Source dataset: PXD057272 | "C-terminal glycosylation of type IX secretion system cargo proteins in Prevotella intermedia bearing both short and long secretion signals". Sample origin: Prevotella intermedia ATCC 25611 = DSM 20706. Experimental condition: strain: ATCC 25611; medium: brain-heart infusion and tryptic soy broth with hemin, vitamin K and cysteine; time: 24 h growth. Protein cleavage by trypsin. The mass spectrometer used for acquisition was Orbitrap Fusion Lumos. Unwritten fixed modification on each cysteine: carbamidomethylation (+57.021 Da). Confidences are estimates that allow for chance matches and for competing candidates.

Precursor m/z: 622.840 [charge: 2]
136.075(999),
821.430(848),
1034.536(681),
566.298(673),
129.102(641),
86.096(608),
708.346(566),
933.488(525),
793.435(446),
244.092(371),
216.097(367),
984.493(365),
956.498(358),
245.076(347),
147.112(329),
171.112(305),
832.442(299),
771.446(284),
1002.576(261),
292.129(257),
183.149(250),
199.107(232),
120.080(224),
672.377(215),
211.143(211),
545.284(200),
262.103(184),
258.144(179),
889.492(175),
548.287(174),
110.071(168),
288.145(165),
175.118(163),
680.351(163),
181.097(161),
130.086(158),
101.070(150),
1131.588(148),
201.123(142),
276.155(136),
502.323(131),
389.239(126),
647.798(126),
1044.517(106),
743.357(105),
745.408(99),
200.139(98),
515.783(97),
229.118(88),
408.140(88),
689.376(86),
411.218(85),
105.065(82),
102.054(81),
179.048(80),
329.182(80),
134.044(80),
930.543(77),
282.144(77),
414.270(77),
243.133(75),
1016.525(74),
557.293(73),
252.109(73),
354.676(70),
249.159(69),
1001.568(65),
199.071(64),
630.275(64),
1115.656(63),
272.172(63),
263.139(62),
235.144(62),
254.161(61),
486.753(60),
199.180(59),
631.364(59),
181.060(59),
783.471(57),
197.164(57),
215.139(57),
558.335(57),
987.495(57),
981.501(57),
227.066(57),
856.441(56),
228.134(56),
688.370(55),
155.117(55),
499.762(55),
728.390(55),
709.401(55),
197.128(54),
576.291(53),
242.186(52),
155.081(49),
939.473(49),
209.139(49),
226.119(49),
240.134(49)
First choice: LPTTSNELLEK - firm
Elemental formula: C54H93N13O20
Explained intensity: 33%
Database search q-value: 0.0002
Peak assignments:
ion	m/z
imm. L/I	86.096
imm. E	102.054
y1-H2O	129.102
y1-NH3	130.086
y1	147.112
a2	183.149
b2	211.143
y2-H2O	258.144
y2	276.155
y3	389.239
y4	502.323
y10-H2O++	557.293
y10++	566.298
PTTSNE internal	630.275
y5	631.364
b7	743.357
y6	745.408
y7	832.442
b8	856.441
y8	933.488
y9-H2O	1016.525
y9	1034.536
y10	1131.588